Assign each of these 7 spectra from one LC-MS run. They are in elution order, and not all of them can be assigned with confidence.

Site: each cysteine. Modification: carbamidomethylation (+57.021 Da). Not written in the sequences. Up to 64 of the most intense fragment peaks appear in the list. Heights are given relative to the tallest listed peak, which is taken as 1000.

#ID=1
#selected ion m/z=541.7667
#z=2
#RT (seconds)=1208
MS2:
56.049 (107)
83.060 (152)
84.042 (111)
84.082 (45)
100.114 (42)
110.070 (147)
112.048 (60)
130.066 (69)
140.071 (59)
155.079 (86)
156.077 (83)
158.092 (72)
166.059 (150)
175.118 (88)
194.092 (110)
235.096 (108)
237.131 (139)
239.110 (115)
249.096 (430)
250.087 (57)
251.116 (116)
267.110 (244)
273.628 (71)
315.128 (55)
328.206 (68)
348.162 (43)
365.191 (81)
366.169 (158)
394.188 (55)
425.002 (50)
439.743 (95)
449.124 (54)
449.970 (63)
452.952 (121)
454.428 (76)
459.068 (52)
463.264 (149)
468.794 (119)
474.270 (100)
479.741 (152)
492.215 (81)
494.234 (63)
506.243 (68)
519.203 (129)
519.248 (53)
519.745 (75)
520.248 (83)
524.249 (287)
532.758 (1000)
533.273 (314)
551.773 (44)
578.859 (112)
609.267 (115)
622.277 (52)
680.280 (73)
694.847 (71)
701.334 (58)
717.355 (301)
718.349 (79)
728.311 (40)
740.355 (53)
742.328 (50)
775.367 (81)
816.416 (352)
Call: EHVQDALDR (very strong, 99%)
Observed mass: 1081.519 Da
Peak identities: {"Imm-H": 110.07, "y1-NH3+": 158.09, "y1+": 175.12, "a2+": 239.11, "b2-H2O+": 249.10, "b2+": 267.11, "int QDA": 315.13, "b3-H2O+": 348.16, "y4+": 474.27, "b4+": 494.23, "parent-H2O++": 532.76, "b5+": 609.27, "y6+": 717.36, "b7-H2O+": 775.37, "y7+": 816.42}

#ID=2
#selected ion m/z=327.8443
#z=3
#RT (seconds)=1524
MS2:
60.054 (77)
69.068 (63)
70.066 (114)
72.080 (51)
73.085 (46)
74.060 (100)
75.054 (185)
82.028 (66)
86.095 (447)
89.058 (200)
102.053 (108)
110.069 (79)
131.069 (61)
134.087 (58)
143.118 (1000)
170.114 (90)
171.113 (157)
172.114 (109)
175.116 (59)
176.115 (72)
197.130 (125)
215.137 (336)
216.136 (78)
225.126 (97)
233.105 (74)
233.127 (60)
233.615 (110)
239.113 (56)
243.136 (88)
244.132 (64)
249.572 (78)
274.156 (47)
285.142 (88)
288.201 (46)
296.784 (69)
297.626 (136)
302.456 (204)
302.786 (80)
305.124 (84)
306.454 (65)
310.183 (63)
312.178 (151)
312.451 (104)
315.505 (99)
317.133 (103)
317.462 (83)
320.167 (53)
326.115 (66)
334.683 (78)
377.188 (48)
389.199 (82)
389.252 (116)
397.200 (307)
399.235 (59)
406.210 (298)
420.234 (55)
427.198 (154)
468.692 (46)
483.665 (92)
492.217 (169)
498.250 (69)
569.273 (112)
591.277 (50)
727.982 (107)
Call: GIELAADHR (very strong, 99%)
Observed mass: 980.511 Da
Peak identities: {"Imm-L/I": 86.10, "Imm-E": 102.05, "Imm-H": 110.07, "a2+": 143.12, "b2+": 171.11, "y1+": 175.12, "y5++": 285.14, "y2+": 312.18, "y7-H2O++": 397.20, "y7++": 406.21, "y3+": 427.20, "y4+": 498.25, "y5+": 569.27}

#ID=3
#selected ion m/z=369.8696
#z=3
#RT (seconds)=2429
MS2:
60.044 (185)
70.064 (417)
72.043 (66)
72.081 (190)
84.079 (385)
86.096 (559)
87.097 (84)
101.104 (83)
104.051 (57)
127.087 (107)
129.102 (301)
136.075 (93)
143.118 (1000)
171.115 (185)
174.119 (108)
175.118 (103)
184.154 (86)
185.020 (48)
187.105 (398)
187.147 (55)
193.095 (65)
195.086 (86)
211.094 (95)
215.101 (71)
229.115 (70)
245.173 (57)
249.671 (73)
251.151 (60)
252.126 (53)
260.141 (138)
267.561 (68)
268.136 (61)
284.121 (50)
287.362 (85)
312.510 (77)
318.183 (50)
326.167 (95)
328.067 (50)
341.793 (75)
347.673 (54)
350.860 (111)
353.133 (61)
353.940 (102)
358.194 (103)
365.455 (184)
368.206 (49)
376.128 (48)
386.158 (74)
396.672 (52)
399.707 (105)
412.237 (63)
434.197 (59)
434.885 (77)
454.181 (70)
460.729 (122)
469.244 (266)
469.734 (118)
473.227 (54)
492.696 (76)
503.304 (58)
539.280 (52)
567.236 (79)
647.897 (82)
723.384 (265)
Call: GLDVGYMKPK (moderate, 80%); or another sequence or form (very weak, 20%)
Observed mass: 1106.587 Da
Peak identities: {"Imm-P": 70.06, "Imm-V": 72.08, "Imm-K-NH3": 84.08, "Imm-L/I": 86.10, "Imm-M": 104.05, "y1-H2O+": 129.10, "Imm-Y": 136.08, "a2+": 143.12, "b2+": 171.12, "y9+++": 350.86, "y8-NH3++": 460.73, "y8++": 469.24, "y4+": 503.30, "y6+": 723.38}

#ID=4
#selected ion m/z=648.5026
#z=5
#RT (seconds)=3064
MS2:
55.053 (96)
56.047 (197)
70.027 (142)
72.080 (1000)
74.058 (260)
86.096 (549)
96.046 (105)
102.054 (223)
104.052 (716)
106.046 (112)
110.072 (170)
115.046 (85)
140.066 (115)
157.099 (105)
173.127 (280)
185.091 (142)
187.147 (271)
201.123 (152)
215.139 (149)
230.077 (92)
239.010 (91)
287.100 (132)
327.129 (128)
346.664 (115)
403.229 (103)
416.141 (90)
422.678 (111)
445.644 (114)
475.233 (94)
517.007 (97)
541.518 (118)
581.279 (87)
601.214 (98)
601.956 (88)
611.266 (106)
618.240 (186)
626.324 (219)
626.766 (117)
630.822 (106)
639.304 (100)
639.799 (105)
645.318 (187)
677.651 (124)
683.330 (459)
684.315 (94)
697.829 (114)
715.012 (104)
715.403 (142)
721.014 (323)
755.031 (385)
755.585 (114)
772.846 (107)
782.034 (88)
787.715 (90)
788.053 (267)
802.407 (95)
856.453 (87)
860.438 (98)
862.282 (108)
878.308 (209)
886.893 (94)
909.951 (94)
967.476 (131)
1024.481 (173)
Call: TTEGNDMEVTLDNTDGMRPHTVHFHGAQK (weak, 60%); or another sequence or form (weak, 40%)
Observed mass: 3237.477 Da
Peak identities: {"Imm-V": 72.08, "Imm-L/I": 86.10, "Imm-E": 102.05, "Imm-M": 104.05, "Imm-H": 110.07, "b2-H2O+": 185.09, "int GND": 287.10, "y4+": 403.23, "int EGND": 416.14, "b6-NH3+": 601.21, "b6+": 618.24, "y18+++": 683.33, "y19+++": 721.01, "y21+++": 787.72, "b8+": 878.31, "y16++": 909.95, "y18++": 1024.48}

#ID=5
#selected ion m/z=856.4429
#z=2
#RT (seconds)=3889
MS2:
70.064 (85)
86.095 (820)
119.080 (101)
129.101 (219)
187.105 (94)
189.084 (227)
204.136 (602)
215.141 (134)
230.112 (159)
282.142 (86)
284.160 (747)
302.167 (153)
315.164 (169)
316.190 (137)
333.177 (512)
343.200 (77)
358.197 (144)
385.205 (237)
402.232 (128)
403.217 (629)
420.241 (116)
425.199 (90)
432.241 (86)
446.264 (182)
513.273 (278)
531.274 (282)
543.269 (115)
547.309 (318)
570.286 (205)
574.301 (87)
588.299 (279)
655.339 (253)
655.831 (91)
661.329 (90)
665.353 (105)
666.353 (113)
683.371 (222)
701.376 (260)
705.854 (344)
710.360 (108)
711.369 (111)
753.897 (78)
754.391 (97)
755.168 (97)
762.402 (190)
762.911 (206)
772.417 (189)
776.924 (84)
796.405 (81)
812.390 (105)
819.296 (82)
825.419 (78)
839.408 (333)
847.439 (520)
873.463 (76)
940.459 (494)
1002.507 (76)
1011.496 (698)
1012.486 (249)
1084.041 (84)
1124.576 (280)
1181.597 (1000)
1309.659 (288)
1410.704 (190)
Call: STLTQGLATEYTLEGK (very strong, 99%)
Observed mass: 1710.871 Da
Peak identities: {"Imm-L/I": 86.10, "y1-H2O+": 129.10, "y2-NH3+": 187.11, "b2+": 189.08, "y2+": 204.14, "int TQ": 230.11, "b3-H2O+": 284.16, "b3+": 302.17, "y3-H2O+": 315.16, "y3+": 333.18, "b4-H2O+": 385.21, "b4+": 403.22, "y4+": 446.26, "b5-H2O+": 513.27, "b5+": 531.27, "y5+": 547.31, "b6-H2O+": 570.29, "b6+": 588.30, "y12++": 655.34, "b7-H2O+": 683.37, "b7+": 701.38, "y13++": 705.85, "y6+": 710.36, "y14-NH3++": 753.90, "y14++": 762.40, "y14++ 13C": 762.91, "b8+": 772.42, "y7+": 839.41, "parent-H2O++": 847.44, "b9+": 873.46, "y8+": 940.46, "b10+": 1002.51, "y9+": 1011.50, "y10+": 1124.58, "y11+": 1181.60, "y12+": 1309.66, "y13+": 1410.70}

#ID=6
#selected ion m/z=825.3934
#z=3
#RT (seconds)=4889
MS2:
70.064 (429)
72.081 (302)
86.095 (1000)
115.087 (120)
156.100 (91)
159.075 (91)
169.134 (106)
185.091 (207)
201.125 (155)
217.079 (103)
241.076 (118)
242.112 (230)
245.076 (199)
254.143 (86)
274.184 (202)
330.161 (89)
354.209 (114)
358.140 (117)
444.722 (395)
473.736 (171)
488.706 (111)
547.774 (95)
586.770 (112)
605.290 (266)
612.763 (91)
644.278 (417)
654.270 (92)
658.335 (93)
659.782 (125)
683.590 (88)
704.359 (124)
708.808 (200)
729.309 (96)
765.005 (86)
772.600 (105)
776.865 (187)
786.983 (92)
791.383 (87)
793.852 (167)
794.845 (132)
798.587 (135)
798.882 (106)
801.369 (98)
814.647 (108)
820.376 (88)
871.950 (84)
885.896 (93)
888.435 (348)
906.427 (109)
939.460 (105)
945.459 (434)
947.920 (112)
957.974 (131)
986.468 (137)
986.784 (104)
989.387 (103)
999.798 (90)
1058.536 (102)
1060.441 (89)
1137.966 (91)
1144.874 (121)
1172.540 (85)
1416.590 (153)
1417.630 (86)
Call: VTMEHFENALDEIGPSVTDDVR (strong, 90%)
Observed mass: 2473.158 Da
Peak identities: {"Imm-P": 70.06, "Imm-V": 72.08, "Imm-L/I": 86.10, "int PS": 185.09, "b2+": 201.13, "int TD": 217.08, "int GPS": 242.11, "int DE": 245.08, "y2+": 274.18, "y8++": 444.72, "b10++": 586.77, "y5+": 605.29, "b11++": 644.28, "y6+": 704.36, "b12++": 708.81, "y7+": 791.38, "b14++": 793.85, "b16++": 885.90, "y8+": 888.44, "y9+": 945.46, "y10+": 1058.54, "b10+": 1172.54, "b12+": 1416.59}

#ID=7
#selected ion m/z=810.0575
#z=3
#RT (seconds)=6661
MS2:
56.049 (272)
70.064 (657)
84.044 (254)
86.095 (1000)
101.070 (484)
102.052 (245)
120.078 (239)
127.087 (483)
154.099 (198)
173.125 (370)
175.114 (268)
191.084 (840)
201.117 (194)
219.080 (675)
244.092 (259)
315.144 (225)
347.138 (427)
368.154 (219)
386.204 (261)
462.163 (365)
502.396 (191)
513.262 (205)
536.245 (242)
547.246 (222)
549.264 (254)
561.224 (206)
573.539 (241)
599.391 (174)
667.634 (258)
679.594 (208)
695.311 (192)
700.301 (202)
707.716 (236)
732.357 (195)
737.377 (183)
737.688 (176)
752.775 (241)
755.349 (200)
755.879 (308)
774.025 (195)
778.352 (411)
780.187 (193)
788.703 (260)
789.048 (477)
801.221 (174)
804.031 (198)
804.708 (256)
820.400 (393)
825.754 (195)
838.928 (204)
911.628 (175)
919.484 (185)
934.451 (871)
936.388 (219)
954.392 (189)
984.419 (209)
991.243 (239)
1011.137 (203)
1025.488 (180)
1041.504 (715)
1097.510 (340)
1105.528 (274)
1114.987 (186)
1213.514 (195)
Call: M(ox)AQDVDLESLVDAIHEVADEGR (strong, 90%)
Observed mass: 2427.151 Da
Peak identities: {"Imm-E-H2O": 84.04, "Imm-L/I": 86.10, "Imm-Q": 101.07, "a2+": 191.08, "b2+": 219.08, "y6-NH3++": 315.14, "b3+": 347.14, "b4+": 462.16, "y9++": 513.26, "y5+": 547.25, "b5+": 561.22, "y14++": 755.88, "parent-H2O+++": 804.03, "y15++": 820.40, "y17++": 934.45, "y9+": 1025.49, "y19++": 1041.50, "y20++": 1105.53}

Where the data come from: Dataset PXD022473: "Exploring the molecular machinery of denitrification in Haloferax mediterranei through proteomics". Taxon: Haloferax mediterranei ATCC 33500. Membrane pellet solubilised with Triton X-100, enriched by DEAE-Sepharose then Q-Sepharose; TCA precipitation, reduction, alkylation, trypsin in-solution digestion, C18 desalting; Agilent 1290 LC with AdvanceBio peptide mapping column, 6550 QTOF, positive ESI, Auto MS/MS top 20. Conditions of this sample: strain: R-4 (ATCC 33500); material: membrane fraction (detergent micelles); genotype: wild type; treatment: anaerobic with 50 mM nitrate (denitrifying); time: 6 days anaerobic incubation; medium: 20% salt water with 0.5% yeast extract; extract: Triton X-100 solubilised membrane proteins; method: reversed-phase peptide LC, positive ESI QTOF, Auto MS/MS. Enzyme used for proteolysis: trypsin. Method used for fragmentation: CID.